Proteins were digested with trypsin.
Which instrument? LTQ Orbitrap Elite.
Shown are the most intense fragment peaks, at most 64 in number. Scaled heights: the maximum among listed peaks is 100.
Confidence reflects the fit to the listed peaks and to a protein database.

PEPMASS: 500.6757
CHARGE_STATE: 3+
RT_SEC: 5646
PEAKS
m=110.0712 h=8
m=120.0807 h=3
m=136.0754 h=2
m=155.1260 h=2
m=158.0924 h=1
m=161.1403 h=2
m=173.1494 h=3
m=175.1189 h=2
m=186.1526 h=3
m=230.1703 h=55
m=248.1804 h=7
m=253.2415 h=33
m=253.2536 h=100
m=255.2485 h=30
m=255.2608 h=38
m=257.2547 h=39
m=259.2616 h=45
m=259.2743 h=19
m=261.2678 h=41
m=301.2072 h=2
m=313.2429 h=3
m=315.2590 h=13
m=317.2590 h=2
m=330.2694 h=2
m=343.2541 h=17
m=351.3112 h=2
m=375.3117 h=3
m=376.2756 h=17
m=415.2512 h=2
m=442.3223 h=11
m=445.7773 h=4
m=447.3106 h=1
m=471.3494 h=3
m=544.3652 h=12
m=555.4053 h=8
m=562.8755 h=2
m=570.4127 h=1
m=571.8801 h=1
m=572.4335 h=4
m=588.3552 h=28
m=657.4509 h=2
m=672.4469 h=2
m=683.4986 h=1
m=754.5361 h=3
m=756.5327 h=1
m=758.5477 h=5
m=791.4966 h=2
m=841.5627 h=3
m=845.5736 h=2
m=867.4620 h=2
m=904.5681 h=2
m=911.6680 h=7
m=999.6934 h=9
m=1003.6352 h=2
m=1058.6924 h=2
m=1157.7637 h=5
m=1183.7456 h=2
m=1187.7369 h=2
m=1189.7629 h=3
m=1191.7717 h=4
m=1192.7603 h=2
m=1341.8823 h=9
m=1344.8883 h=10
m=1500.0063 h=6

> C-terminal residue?
Lysine, written K.

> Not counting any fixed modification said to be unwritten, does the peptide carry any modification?
Yes, the peptide has a TMT 6/10/11-plex tag on the N-terminus, a TMT 6/10/11-plex tag on K4 and a TMT 6/10/11-plex tag on K7.

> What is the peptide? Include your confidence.
(tmt)-IVLK(tmt)PDK(tmt) (probable)

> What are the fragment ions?
376.2756 y1
588.3552 y3
1058.6924 y5
1157.7637 y6
343.2541 b1
442.3223 b2
555.4053 b3
562.8755 b6(2+)
315.2590 a1
1500.0063 p
230.1703 whole tag

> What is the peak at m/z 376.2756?
At m/z 376.2756: y1, corresponding to the last residue (K), charge 1+.

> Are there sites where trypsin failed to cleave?
Missed sites: 0.